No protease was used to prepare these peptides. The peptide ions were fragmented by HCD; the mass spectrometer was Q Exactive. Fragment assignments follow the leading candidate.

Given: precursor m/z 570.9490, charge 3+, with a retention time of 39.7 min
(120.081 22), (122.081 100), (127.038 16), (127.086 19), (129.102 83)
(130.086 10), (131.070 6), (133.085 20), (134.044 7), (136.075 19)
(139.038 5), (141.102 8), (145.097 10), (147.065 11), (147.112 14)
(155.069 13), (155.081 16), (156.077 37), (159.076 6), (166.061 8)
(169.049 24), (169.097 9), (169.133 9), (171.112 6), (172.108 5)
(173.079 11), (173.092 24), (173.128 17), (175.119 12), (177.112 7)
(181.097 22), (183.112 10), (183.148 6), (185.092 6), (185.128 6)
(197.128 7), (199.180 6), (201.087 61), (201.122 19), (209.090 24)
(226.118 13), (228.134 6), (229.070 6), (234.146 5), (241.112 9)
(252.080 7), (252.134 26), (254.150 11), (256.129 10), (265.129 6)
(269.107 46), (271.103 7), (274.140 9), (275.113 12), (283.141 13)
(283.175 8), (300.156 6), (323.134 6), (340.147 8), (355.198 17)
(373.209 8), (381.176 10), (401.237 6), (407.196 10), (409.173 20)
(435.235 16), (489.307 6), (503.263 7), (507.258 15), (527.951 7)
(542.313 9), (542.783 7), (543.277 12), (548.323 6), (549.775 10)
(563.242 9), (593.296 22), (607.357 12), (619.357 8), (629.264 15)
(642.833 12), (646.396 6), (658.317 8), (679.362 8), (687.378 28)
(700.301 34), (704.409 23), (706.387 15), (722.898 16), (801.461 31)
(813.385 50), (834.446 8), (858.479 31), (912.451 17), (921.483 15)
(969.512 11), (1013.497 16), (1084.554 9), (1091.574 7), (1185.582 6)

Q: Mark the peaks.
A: y1 at 156.077, b2-H2O at 209.090, y2 at 271.103, y7++ at 407.196, b4-H2O at 409.173, y9++ at 507.258, y11++ at 593.296, y5 at 629.264, y12++ at 642.833, y6 at 700.301, y7 at 813.385, y8 at 912.451, y9 at 1013.497, y11 at 1185.582

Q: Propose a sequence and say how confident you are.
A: EPAEVTATVLASRDDH (almost certain)
Likely interfering peptide: MHAPGKGLSQSALPYR/3 at m/z 571.64, with y1 at 175.119, b2 at 269.107, y3 at 435.235, y4 at 548.323, y5 at 619.357, y6 at 706.387, y7 at 834.446, y8 at 921.483